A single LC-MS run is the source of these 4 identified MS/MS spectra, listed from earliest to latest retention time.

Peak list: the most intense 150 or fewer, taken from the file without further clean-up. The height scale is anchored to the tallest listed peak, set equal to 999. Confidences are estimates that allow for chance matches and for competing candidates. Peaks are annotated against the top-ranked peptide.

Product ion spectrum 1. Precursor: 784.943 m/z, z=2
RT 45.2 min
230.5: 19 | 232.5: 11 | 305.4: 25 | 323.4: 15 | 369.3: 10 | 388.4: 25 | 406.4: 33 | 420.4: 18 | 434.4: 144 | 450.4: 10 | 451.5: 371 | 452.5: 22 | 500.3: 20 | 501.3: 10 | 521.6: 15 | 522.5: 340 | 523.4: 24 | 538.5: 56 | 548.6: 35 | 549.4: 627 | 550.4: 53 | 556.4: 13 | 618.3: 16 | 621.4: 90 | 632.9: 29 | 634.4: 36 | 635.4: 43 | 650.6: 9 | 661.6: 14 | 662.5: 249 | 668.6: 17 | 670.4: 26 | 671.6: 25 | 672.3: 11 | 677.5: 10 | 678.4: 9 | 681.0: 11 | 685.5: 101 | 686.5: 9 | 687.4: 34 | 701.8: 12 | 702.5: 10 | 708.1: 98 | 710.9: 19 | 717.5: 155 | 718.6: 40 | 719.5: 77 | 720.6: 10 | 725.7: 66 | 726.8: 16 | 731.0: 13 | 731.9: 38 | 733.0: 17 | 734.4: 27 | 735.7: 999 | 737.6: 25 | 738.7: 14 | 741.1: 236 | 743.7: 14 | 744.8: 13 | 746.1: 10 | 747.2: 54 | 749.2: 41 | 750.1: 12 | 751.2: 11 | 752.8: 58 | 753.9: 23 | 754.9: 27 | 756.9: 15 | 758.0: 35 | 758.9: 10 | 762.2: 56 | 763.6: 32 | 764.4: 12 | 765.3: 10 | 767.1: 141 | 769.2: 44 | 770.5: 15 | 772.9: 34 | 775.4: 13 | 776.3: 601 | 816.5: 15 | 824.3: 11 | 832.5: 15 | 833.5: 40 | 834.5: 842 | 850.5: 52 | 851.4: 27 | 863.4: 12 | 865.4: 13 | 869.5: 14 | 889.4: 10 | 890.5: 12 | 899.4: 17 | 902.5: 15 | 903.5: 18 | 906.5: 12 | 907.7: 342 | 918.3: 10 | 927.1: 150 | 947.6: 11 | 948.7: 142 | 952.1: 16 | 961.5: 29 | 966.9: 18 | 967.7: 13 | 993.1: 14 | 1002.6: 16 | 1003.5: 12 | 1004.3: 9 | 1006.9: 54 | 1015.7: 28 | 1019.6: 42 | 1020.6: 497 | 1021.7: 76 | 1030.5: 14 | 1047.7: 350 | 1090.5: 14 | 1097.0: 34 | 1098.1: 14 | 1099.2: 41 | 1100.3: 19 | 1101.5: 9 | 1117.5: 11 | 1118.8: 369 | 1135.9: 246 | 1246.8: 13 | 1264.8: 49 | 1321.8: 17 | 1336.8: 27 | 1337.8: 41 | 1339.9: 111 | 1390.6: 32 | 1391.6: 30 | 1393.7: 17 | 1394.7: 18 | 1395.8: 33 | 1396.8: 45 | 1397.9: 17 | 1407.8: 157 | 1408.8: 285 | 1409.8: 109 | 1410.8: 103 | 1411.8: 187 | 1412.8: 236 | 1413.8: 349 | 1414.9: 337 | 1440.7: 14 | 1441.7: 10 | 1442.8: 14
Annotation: y1 (451.5); y2 (522.5); y3 (621.4); y4 (735.7); y6 (907.7); y7 (1020.6); y8 (1135.9); b1 (434.4); b2 (549.4); b3 (662.5); b4 (719.5); b5 (834.5); b6 (948.7); b7 (1047.7); b8 (1118.8); a1 (406.4); a3 (634.4); parent-H2O²⁺ (776.3); y1+i (452.5); y2+i (523.4); b2+i (550.4); b4+i (720.6); y7+i (1021.7)
Rank 1: (+304.21)-EDIGDNVAK(+304.21)
Match probability: 99%
Mods: a TMTpro tag on the N-terminus and a TMTpro tag on K9
Calculated monoisotopic mass: 1567.8703 Da

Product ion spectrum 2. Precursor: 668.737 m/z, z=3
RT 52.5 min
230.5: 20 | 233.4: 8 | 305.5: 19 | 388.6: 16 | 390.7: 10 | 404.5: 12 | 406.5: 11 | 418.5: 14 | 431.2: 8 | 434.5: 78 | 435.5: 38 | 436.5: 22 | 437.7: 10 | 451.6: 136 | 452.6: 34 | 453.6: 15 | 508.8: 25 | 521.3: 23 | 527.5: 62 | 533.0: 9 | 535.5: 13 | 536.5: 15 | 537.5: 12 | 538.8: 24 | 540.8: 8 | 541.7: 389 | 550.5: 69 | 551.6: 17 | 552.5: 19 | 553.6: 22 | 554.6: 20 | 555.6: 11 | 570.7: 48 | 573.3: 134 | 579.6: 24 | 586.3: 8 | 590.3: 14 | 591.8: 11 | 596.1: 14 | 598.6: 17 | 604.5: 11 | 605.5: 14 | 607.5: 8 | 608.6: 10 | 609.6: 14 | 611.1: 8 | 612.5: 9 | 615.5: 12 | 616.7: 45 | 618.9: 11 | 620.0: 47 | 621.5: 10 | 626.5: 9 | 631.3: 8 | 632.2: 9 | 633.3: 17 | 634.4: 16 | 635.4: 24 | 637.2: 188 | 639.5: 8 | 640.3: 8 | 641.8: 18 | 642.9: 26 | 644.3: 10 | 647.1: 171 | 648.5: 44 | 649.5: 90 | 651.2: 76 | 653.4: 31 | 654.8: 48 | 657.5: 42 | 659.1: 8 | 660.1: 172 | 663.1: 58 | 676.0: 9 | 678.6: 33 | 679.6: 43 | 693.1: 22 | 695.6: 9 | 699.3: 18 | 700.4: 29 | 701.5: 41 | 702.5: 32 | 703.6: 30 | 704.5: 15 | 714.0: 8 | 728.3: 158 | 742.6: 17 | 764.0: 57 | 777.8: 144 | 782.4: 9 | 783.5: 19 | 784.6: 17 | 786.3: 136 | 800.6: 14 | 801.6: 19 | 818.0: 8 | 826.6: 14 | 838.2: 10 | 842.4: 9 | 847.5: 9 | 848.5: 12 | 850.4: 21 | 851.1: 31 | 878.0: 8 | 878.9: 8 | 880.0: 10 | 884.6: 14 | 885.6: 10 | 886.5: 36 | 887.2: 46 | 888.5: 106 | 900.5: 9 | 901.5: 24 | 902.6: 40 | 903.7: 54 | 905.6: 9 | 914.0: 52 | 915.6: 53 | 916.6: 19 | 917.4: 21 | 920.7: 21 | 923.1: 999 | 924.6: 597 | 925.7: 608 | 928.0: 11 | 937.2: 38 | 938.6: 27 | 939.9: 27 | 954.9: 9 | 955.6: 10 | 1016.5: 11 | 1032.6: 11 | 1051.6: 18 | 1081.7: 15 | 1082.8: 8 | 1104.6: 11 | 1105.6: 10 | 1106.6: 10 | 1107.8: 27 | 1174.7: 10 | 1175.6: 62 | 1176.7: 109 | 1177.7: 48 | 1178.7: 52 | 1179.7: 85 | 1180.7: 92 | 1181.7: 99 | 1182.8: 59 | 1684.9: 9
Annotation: y1 (451.6); y2 (550.5); y3 (679.6); y6²⁺ (678.6); y8²⁺ (786.3); b2 (521.3); b3 (649.5); b4²⁺ (541.7); b5 (1178.7); b7²⁺ (728.3); b8²⁺ (777.8); y1+i (452.6); y2+i (551.6)
Rank 1: (+304.21)-ESQK(+304.21)PFEVK(+304.21)
Match probability: 99%
Mods: a TMTpro tag on the N-terminus, a TMTpro tag on K4 and a TMTpro tag on K9
Calculated monoisotopic mass: 2003.1873 Da

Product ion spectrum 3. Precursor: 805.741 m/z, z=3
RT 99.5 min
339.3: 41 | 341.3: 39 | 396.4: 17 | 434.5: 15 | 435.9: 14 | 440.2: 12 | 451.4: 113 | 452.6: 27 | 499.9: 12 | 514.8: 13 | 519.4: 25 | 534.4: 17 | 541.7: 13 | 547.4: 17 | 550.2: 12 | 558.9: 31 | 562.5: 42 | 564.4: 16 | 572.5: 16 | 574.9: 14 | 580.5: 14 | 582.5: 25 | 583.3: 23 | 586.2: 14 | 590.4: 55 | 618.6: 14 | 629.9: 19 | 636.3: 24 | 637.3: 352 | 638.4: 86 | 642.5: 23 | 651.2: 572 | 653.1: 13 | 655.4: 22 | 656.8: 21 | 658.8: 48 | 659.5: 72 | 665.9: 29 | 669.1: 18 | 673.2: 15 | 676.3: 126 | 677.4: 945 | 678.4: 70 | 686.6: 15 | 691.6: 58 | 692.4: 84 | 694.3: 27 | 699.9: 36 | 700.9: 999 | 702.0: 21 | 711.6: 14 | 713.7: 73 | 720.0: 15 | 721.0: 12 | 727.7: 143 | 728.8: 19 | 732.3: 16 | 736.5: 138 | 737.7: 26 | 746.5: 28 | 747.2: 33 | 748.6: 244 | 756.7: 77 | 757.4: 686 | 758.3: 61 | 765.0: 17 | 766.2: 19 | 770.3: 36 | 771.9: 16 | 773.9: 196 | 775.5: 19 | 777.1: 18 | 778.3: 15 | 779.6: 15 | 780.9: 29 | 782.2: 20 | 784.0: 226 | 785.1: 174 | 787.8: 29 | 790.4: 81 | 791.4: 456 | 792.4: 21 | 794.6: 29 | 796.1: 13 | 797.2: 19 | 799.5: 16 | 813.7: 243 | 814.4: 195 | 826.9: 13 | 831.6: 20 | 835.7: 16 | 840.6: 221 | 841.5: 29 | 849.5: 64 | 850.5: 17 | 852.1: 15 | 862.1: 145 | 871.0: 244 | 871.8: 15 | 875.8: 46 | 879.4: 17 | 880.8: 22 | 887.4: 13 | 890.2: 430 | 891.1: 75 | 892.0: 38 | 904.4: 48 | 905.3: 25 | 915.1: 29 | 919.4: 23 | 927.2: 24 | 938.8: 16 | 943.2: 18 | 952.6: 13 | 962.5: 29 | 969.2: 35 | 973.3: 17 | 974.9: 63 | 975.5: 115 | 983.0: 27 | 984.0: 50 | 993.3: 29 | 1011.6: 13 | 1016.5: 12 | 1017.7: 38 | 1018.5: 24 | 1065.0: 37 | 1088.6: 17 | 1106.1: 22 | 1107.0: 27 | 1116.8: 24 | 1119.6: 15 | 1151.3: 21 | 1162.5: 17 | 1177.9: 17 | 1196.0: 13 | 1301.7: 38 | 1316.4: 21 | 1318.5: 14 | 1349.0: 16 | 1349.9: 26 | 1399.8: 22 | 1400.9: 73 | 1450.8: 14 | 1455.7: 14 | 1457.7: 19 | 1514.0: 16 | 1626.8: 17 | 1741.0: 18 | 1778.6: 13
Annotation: y1 (451.4); y2 (637.3); y3 (736.5); y4 (849.5); y13²⁺ (927.2); b12²⁺ (658.8); b13²⁺ (727.7); b14²⁺ (784.0); b15²⁺ (840.6); b16²⁺ (890.2); b17²⁺ (983.0); y14-H2O²⁺ (975.5); y1+i (452.6); y2+i (638.4); y3+i (737.7); y4+i (850.5)
Rank 1: (+42.01)-SSAC(+57.02)DAGDHYPLHLLVWK(+304.21)
Match probability: 99%
Mods: acetylation on the N-terminus, carbamidomethylation on C4 and a TMTpro tag on K18
Calculated monoisotopic mass: 2414.2014 Da

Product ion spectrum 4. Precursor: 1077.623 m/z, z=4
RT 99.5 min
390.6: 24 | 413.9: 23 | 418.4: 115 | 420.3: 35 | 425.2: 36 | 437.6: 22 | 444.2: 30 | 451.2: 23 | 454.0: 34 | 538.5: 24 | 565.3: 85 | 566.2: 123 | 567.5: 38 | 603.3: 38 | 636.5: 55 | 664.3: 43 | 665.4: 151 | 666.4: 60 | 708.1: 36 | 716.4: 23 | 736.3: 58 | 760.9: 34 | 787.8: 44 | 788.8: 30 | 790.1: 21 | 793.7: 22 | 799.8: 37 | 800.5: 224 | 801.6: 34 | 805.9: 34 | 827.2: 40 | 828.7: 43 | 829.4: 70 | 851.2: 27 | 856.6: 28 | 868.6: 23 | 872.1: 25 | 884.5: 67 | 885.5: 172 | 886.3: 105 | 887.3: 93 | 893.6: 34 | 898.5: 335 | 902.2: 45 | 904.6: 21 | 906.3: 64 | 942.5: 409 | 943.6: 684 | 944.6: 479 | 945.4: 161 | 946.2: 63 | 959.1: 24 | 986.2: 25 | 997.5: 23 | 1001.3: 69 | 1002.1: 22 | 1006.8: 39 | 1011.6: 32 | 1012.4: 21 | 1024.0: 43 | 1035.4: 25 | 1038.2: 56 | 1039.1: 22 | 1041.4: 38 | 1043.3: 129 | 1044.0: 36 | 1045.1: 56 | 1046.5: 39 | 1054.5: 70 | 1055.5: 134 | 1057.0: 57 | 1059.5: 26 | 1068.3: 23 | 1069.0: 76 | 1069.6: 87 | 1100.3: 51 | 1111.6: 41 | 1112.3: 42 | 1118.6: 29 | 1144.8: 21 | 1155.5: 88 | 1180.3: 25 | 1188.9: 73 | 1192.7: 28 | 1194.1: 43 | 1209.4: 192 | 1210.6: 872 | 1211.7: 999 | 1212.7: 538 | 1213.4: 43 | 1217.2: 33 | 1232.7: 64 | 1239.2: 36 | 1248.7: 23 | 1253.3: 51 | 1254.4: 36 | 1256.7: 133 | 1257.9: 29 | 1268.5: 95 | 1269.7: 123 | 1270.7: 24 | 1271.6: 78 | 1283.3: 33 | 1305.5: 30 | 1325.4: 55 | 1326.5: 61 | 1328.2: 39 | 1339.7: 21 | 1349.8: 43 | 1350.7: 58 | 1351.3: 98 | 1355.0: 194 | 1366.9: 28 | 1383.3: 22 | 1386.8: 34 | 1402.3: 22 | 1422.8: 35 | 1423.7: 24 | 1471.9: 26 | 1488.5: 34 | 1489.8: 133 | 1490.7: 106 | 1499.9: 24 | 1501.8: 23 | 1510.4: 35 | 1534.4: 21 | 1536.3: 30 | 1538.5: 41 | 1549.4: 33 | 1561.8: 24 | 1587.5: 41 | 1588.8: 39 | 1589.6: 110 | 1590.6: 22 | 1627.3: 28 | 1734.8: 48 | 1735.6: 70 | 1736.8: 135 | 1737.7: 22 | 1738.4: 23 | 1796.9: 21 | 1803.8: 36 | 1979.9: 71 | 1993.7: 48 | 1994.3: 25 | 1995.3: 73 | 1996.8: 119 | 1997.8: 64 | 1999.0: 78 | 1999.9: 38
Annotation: y7 (1054.5); y10 (1350.7); y17²⁺ (1043.3); y21²⁺ (1256.7); y23²⁺ (1355.0); y26²⁺ (1489.8); b4 (1006.8); b6 (1232.7); b7²⁺ (665.4); b9 (1471.9); b10²⁺ (800.5); b12²⁺ (898.5); b15²⁺ (1055.5)
Rank 1: (+304.21)-VLGK(+304.21)PEPAAQPVPESLPGEPEILPQAPANAHLK(+304.21)
Match probability: 99%
Mods: a TMTpro tag on the N-terminus, a TMTpro tag on K4 and a TMTpro tag on K33
Calculated monoisotopic mass: 4306.4511 Da

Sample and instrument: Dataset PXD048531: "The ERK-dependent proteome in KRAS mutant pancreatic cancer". Sampled organism(s): Homo sapiens. Conditions of this sample: material: cultured cells; health: pancreatic ductal adenocarcinoma (KRAS mutant); extract: total peptides (global proteome); multiplexed conditions: SCH772984 1 uM vs vehicle (DMSO), 1 h and 24 h; fraction: 8. Proteolytic enzyme: trypsin. Mass spectrometer: Orbitrap Fusion Lumos. Fragmentation method: CID. Fragment tolerance: 0.5 m/z.